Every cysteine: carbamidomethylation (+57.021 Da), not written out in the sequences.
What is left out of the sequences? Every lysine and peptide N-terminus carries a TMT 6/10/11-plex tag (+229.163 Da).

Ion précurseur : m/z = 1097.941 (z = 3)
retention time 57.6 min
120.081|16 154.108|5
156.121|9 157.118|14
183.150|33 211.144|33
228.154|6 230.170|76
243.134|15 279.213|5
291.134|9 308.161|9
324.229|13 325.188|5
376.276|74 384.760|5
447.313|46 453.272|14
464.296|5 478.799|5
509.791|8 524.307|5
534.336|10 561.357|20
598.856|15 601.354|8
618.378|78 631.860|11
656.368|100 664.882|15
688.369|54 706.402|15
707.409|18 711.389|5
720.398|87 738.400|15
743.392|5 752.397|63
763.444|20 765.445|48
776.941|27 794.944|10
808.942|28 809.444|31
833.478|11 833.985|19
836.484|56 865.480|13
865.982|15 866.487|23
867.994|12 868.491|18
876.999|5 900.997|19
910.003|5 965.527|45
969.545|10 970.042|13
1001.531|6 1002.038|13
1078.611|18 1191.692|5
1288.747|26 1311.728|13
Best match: KM(+15.99)QGTLEDQIISANPLLEAFGNAK (probable)
Mods: oxidation on M2 | Calculated monoisotopic mass: 3290.8153 Da | Backbone bonds with an ion: 13 of 23 | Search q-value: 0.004 | Measured neutral mass: 3290.801 Da | Peptide ends: one end was not made by the enzyme | Order taken from the database: K1-E7, D8-I11, A13-N14
Assignments: [(618.378, "y4"), (230.170, "cleaved tag"), (376.276, "y1"), (836.484, "y6"), (765.445, "y5"), (447.313, "y2"), (965.527, "y7"), (1288.747, "y10"), (866.487, "b11²⁺"), (561.357, "y3"), (900.997, "b12-H2O²⁺"), (1078.611, "y8"), (120.081, "F immonium"), (453.272, "int. PLLE"), (324.229, "int. PLL"), (631.860, "b7²⁺"), (601.354, "y4-NH3"), (910.003, "b12²⁺"), (325.188, "int. NPL"), (524.307, "int. PLLEA"), (1191.692, "y9")]

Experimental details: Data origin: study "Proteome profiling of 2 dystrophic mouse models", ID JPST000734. Organism of origin: Mus musculus. Proteome profiling of tibialis anterior muscle from wild-type C57BL/6 mice and two dystrophin-deficient Duchenne muscular dystrophy models (mdx and mdx52) at three ages, with three mice per group. Each age was analysed as one TMT10 set containing all three genotypes, then fractionated by peptide isoelectric focusing. Recorded for this sample: strain: C57BL/6 background; material: tibialis anterior muscle; health: mixed: healthy and Duchenne muscular dystrophy models; time: 16 weeks of age; multiplexed genotypes: wild type, mdx, mdx52 (3 mice each); fraction: IEF fraction 65. Protease: trypsin. Instrument: Q Exactive; fragmentation: HCD.